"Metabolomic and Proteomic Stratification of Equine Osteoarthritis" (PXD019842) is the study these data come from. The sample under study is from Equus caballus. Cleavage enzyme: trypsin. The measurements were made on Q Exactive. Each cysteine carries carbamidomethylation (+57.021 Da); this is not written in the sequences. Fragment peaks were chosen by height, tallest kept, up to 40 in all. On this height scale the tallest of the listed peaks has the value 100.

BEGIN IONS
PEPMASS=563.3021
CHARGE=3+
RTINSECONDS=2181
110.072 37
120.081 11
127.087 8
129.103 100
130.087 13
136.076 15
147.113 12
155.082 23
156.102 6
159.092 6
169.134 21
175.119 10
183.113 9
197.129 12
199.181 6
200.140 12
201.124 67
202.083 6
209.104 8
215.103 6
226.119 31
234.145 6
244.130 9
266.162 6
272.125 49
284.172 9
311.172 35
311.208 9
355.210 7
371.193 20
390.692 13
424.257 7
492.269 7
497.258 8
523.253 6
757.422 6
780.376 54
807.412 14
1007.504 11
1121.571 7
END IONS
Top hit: DLPGALSNLSDLHAHK
Certainty: probable
Lower-ranked matches: -
Modified residues: none
Chemical formula: C73H118N22O24
Monoisotopic mass: 1686.8689 Da
Mass error: +9.2 ppm
Explained intensity: 44%
Cleavages seen: 6 of 15
Neutral mass: 1686.884 Da
Residues the ladder does not order: D1-L6, S7-L9, S10-L12
Labelled peaks:
| m/z | ion |
|---|---|
| 110.072 | Imm-H |
| 129.103 | y1-H2O |
| 130.087 | y1-NH3 |
| 147.113 | y1 |
| 201.124 | a2 |
| 226.119 | internal PGA |
| 266.162 | y2-H2O |
| 284.172 | y2 |
| 355.210 | y3 |
| 492.269 | y4 |
| 807.412 | y7 |
| 1121.571 | y10 |